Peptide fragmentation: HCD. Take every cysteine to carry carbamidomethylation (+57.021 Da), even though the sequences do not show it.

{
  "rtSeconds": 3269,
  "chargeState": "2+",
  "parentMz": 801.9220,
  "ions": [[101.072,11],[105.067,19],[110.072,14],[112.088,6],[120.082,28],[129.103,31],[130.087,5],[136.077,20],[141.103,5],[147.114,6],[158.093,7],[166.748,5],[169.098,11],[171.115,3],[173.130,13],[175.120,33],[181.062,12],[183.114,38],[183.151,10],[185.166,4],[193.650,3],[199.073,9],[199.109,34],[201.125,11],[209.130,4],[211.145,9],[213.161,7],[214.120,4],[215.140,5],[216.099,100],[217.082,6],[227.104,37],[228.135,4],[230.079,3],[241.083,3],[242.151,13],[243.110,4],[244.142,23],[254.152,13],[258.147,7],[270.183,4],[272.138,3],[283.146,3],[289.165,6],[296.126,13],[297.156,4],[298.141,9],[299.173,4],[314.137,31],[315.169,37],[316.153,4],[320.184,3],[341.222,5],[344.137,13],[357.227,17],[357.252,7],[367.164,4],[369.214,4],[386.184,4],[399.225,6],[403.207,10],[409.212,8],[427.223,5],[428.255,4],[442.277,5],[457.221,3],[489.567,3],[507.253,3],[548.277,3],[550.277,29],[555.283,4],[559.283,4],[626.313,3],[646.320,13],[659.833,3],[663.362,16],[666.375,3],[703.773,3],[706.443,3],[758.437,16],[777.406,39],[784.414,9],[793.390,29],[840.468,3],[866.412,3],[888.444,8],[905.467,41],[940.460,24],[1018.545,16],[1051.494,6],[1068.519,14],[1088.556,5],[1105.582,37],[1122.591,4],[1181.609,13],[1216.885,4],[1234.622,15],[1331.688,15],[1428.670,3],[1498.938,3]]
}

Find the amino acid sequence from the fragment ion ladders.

At charge 2+, a precursor m/z of 801.9220 gives a neutral mass of 1601.829 Da.

y-ion ladder, read starting at the C-terminus, from H2O plus a proton (19.018):
y1 175.120: +156.102 = R
y2 289.165: +114.045 = N
y3 403.207: +114.042 = N
y4 550.277: +147.070 = F
y5 663.362: +113.085 = L/I
y6 777.406: +114.044 = N
y7 905.467: +128.061 = Q
y8 1018.545: +113.078 = L/I
y9 1105.582: +87.037 = S
y10 1234.622: +129.040 = E
y11 1331.688: +97.066 = P
From: last y ion; to: whole peptide (MH+); difference: 271.15 = an unresolved gap

b series | from N-terminus | start H+ (1.007):
b2 201.125: +200.118 = possibly L/I + S, or T + V (order not shown)
b4 369.214: +168.089 = possibly A + P (order not shown)

Between the cleavages of b 201.125 and y 1331.688, by the precursor mass: 71.03 = A

These singly charged ions give only part of the sequence: <gap 200.118>APESLQNLFNNR. L = Leu or Ile.

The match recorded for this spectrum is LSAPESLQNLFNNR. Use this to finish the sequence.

LS accounts for the 200.118 gap (calc. 200.116).
Total: 1601.816 Da calculated, 1601.829 Da from the precursor.

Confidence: confident, 99%
Annotated peaks: 101.072 -> immonium Q | 112.088 -> immonium R-NH3 | 120.082 -> immonium F | 158.093 -> y1-NH3 | 173.130 -> a2 | 175.120 -> y1 | 183.114 -> b2-H2O | 201.125 -> b2 | 254.152 -> b3-H2O | 272.138 -> y2-NH3 | 289.165 -> y2 | 296.126 -> internal PES-H2O | 298.141 -> internal APE | 314.137 -> internal PES | 341.222 -> a4 | 369.214 -> b4 | 386.184 -> y3-NH3 | 403.207 -> y3 | 427.223 -> internal PESL | 550.277 -> y4 | 555.283 -> internal PESLQ | 663.362 -> y5 | 777.406 -> y6 | 888.444 -> y7-NH3 | 905.467 -> y7 | 1018.545 -> y8 | 1088.556 -> y9-NH3 | 1105.582 -> y9 | 1234.622 -> y10 | 1331.688 -> y11